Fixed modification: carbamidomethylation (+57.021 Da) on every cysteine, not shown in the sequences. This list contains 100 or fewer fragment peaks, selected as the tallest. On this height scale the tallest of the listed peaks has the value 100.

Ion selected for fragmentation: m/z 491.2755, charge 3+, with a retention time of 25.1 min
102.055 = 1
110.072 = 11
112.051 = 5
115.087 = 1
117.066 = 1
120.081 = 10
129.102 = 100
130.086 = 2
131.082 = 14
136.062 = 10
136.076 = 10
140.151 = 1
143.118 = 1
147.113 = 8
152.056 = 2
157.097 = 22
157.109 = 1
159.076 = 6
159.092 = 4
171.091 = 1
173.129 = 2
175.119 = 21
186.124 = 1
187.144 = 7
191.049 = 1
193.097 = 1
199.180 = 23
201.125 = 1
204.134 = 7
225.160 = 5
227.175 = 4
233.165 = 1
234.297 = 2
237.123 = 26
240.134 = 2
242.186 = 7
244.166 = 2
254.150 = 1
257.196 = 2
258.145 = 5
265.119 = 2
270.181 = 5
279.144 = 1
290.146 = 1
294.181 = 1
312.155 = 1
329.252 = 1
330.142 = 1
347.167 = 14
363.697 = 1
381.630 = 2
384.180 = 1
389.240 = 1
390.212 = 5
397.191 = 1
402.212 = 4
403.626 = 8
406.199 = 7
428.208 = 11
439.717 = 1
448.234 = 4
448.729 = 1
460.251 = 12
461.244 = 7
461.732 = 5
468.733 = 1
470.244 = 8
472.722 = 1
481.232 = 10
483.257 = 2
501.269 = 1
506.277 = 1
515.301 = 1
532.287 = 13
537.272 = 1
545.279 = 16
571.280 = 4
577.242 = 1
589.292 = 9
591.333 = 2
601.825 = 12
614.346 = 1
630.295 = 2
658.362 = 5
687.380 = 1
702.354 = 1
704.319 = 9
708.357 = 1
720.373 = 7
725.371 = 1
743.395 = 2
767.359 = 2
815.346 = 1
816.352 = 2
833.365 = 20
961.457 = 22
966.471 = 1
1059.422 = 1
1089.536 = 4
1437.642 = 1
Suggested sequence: [+43.0058]-LILKKEDELGDR, probability 0.99
PTMs: carbamylation on the N-terminus
Formula: C63H110N18O22
Precursor mass error: +0.3 ppm
Bond coverage: 11 of 11
Precursor neutral mass: 1470.805 Da
Explained peaks:
  175.119 y1 +R
  290.146 y2 +D
  347.167 y3 +G
  460.251 y4 +L
  589.292 y5 +E
  704.319 y6 +D
  833.365 y7 +E
  961.457 y8 +K
  481.232 y8++
  545.279 y9++ +K
  601.825 y10++ +L
  658.362 y11++ +I
  157.097 b1 +[+43.0058]-L
  270.181 b2 +I
  157.109 y1-H2O
  330.142 y3-NH3
  571.280 y5-H2O
  815.346 y7-H2O
  472.722 y8-NH3++
  129.102 a1
  242.186 a2
  199.180 IL-CO internal
  227.175 IL internal
  240.134 KE-H2O internal
  257.196 KK internal
  258.145 KE internal
  501.269 KKED internal
  102.055 imm. E

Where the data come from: Sample from Homo sapiens. Recorded for this sample: material: lung tissue; clinical group: adjacent non-tumor lung; method: label-free LC-MS/MS, Q Exactive, basic reversed-phase fractionation; fraction: bRPLC fraction 05. Proteins were cut into peptides with trypsin. Fragmented by HCD.